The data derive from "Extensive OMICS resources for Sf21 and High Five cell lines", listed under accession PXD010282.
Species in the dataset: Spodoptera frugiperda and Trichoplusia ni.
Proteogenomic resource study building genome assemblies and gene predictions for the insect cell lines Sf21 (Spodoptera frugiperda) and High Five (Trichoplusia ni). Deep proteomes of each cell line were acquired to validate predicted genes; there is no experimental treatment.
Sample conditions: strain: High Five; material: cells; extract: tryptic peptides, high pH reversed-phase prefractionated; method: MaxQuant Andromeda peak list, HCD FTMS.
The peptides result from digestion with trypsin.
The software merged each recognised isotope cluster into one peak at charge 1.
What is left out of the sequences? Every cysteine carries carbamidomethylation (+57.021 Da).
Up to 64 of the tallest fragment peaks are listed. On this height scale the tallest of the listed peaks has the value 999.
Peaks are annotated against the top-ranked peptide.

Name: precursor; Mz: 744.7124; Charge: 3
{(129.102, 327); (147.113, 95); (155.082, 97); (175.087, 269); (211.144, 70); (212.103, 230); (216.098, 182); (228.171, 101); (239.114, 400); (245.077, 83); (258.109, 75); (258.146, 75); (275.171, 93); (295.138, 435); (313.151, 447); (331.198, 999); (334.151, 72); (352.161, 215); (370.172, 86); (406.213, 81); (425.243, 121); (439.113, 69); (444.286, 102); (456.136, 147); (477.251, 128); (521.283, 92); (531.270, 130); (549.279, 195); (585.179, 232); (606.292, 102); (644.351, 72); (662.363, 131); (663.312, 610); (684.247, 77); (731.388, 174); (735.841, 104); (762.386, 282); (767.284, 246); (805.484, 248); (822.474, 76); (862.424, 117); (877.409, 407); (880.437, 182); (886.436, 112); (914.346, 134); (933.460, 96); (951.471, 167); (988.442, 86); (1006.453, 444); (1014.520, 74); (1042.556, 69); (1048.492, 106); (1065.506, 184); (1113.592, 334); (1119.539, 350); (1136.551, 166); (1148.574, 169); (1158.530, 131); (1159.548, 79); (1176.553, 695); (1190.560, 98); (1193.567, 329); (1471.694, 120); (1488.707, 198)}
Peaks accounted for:
mz,ion
129.102,y1-H2O
147.113,y1
211.144,b2-NH3
228.171,b2
258.109,int. GEA
258.146,y2-NH3
275.171,y2
295.138,y5-NH3(2+)
406.213,y3
425.243,int. PLVD
477.251,y4
606.292,y5
663.312,y6
762.386,y7
822.474,b8-H2O
877.409,y8
988.442,y9-H2O
1006.453,y9
1042.556,b9
1113.592,b10
1119.539,y10
1190.560,y11
Sequence: VKPLVDSTW(ox)ALEDVGEAMQK
Assignment confidence: 0.75